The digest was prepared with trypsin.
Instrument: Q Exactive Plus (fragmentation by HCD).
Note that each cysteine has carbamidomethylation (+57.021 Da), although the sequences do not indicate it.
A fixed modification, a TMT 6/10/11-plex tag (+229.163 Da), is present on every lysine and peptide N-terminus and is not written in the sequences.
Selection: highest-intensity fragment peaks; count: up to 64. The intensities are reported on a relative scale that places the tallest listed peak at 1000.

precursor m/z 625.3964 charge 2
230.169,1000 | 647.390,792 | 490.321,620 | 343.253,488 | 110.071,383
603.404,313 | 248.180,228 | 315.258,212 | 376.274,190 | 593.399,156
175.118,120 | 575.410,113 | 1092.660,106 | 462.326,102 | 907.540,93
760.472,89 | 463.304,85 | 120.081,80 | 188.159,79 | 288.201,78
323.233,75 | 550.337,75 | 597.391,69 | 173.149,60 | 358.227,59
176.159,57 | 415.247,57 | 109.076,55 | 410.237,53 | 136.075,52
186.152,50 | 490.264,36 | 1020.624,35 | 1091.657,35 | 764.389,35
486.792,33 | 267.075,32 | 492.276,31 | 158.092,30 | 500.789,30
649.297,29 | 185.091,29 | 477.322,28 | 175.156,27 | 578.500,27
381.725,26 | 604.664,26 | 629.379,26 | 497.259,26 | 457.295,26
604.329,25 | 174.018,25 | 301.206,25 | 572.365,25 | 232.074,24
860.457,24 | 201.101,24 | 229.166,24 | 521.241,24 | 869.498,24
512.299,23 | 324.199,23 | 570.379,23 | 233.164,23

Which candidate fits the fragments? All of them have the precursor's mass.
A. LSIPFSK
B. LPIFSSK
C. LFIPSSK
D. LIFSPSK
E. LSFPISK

C, which is LFIPSSK.

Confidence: near certain
Peak annotations: 230.169: whole tag | 647.390: y(4) | 490.321: b(2) | 343.253: b(1) | 603.404: b(3) | 315.258: a(1) | 376.274: y(1) | 575.410: a(3) | 462.326: a(2) | 907.540: y(6) | 760.472: y(5) | 463.304: y(2) | 120.081: F immonium | 550.337: y(3) | 185.091: internal PS | 629.379: y(4)-H2O | 324.199: y(4)²⁺